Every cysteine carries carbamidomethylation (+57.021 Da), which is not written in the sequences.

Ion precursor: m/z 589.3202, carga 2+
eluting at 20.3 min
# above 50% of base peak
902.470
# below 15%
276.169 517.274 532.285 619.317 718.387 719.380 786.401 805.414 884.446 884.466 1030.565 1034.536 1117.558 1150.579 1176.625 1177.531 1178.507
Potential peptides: {"FKPSVSTQQR": "almost certain, 99%"}
Formula: C51H84N16O16; Monoisotopic mass: 1176.6251 Da; Error: +0.6 ppm; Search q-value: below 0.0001; Neutral mass: 1176.626 Da
Annotated peaks:
  532.285 y4+
  619.317 y5+
  718.387 y6+
  805.414 y7+
  902.470 y8+
  1030.565 y9+
  276.169 b2+
  884.466 y8-H2O+

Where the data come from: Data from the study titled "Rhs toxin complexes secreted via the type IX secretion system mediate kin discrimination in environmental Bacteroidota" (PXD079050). Sample species: Chryseobacterium nematophagum. Experimental condition: material: culture supernatant (secreted proteins); time: overnight culture; extract: TCA precipitation. Protease used: trypsin. MS used: timsTOF HT.